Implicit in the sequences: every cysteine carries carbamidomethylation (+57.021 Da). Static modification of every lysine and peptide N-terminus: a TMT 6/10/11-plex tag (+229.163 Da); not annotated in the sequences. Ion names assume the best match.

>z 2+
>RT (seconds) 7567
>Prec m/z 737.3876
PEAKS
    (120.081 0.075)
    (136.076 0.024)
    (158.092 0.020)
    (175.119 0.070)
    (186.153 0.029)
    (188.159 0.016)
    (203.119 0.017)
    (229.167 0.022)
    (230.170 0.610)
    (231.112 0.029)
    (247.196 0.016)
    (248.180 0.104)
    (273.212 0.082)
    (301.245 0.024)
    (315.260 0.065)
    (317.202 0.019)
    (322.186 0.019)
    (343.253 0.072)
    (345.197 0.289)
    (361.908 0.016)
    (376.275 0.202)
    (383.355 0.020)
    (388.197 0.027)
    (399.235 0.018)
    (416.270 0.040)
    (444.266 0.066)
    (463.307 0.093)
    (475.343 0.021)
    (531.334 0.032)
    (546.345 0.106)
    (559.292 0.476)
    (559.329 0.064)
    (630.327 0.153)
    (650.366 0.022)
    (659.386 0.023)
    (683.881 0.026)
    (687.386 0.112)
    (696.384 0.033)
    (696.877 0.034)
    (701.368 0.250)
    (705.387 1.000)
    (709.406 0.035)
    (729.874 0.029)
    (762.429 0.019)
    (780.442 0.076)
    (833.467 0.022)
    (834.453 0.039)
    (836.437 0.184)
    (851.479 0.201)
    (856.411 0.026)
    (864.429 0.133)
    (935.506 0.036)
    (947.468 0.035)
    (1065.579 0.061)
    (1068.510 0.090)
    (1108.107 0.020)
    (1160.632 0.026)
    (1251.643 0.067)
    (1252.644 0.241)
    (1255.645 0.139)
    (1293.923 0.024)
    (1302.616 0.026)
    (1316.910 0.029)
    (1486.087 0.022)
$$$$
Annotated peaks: 705.39 = p-CH4SO++; 230.17 = cleaved tag; 559.29 = b3; 345.20 = b1; 701.37 = b5; 376.28 = y1; 851.48 = y6-CH4SO; 836.44 = a6; 630.33 = b4; 864.43 = b6; 546.35 = y3-CH4SO; 463.31 = y2; 780.44 = y5-CH4SO; 444.27 = b2; 1065.58 = y8-CH4SO; 416.27 = a2; 709.41 = y4-CH4SO; 947.47 = b7-CH4SO; 136.08 = Y immonium; 317.20 = a1
Leading candidate: DVDAAYM[+15.9949]SK (99%)
Elemental formula: C58[13C]8H106N12[15N]2O21S; Matched intensity: 67%; Bonds covered: 8 of 8; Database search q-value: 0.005; Species: Homo sapiens; Precursor neutral mass: 1472.761 Da; Residues whose order the peaks leave open: none

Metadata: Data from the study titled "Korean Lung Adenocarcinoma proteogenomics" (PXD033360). Taxon: Homo sapiens. Peptides were generated by digestion with trypsin. Tandem mass spectra were obtained on Q Exactive by means of HCD fragmentation.